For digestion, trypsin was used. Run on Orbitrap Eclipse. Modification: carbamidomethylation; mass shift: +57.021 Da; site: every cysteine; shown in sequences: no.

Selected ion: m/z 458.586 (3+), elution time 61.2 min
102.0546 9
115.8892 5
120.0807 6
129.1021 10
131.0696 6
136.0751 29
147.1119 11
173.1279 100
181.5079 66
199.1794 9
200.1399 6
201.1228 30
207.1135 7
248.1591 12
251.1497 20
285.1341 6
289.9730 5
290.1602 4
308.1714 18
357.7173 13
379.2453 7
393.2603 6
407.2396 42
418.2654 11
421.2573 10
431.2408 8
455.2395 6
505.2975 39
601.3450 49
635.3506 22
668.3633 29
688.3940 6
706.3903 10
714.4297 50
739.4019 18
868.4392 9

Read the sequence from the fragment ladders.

For precursor m/z 458.586 and charge 3+: neutral mass 1372.736 Da.

Stepping through the y ions from the C-terminus, beginning from water plus a proton (19.018):
y1 147.1119: +128.0941 = K
y2 248.1591: +101.0472 = T
y4 418.2654: +170.1063 = a gap, perhaps A + V, or G + L/I
y5 505.2975: +87.0321 = S
y6 668.3633: +163.0658 = Y
y7 739.4019: +71.0386 = A
y8 868.4392: +129.0373 = E
How far from the last y ion to MH+? 505.30 = an unread stretch

b-ion series, N-terminus onward, starting at 1.007 (a proton):
b2 251.1497: +250.1424 = a gap, perhaps H + L/I
b3 308.1714: +57.0217 = G
b4 407.2396: +99.0682 = V
b6 635.3506: +228.1110 = a gap, perhaps D + L/I, or E + V, or M + P
b7 706.3903: +71.0397 = A

Across the two ladders, b 407.2396 to the complement of y 868.4392: 99.07 = V

Partial sequence: <gap 250.1424>GVVEAYS<gap 170.1063>TK.

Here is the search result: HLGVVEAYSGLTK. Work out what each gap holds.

250.1424: HL, 250.143 by calculation
170.1063: GL, 170.106 by calculation
The whole peptide comes to 1372.735 Da, against 1372.736 measured.

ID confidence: very high
Identified fragments:
147.11	y1
248.16	y2
418.27	y4
505.30	y5
668.36	y6
739.40	y7
868.44	y8
251.15	b2
308.17	b3
407.24	b4
635.35	b6
706.39	b7
129.10	y1-H2O
201.12	y4-NH3^2+
290.16	b3-H2O
379.25	a4
102.05	imm(E)
136.08	imm(Y)